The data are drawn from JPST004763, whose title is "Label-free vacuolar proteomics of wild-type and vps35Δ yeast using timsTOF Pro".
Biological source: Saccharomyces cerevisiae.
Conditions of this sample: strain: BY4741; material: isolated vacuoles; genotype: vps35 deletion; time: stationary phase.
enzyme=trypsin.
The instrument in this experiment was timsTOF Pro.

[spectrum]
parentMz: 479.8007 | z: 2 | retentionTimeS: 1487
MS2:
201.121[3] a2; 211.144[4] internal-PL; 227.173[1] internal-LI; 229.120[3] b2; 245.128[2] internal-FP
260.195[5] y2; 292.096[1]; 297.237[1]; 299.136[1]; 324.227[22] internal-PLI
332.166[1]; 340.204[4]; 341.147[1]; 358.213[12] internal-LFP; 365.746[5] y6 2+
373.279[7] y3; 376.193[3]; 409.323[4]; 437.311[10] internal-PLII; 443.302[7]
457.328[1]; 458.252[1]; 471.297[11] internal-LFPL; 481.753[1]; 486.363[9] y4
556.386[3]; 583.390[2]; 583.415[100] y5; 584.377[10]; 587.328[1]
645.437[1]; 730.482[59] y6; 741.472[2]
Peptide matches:
1. DLFPLIIK, 0.99
Bonds covered: 5 of 7 | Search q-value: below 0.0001 | Species: Saccharomyces cerevisiae | Precursor neutral mass: 957.587 Da | Residues whose order the peaks leave open: D1-L2, I7-K8